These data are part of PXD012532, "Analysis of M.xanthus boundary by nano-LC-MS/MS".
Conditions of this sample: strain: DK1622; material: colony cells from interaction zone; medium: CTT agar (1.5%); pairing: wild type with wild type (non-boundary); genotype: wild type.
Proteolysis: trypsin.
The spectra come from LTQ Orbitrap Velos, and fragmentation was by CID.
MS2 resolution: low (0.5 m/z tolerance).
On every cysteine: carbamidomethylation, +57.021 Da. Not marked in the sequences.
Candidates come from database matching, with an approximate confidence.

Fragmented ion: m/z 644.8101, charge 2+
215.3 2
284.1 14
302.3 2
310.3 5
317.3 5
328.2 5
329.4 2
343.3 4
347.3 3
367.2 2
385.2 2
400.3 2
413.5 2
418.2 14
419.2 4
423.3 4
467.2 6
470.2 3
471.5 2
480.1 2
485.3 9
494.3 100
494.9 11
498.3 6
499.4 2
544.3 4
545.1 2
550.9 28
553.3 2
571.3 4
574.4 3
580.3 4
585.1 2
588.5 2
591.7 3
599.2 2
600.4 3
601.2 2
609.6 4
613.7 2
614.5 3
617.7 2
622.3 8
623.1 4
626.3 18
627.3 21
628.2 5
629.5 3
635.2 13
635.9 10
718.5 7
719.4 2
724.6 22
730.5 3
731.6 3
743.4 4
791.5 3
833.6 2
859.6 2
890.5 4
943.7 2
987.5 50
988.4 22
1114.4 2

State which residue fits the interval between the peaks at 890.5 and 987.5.
For a gap of 97.0, the match is proline (P), with residue mass 97.1.

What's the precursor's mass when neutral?
The m/z less the proton mass (1.00728), all multiplied by 2, is 1287.606 Da.

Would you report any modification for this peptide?
No.

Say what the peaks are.
b3-H2O (284.1), b3 (302.3), y3 (347.3), y10-H2O^2 (485.3), y10^2 (494.3), y11^2 (550.9), b6-H2O (553.3), b6 (571.3), y5 (574.4), a7 (600.4), precursor-H2O^2 (635.9), y7 (718.5), y7 M+1 (719.4), y8 (833.6), y9 (890.5), y10 (987.5), y10 M+1 (988.4)

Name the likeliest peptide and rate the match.
STLPGDGSNLGDR (very high, 99%)

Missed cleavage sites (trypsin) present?
No missed cleavages.

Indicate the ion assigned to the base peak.
m/z 494.3 = y10^2; the last 10 residues (PGDGSNLGDR), charge 2+.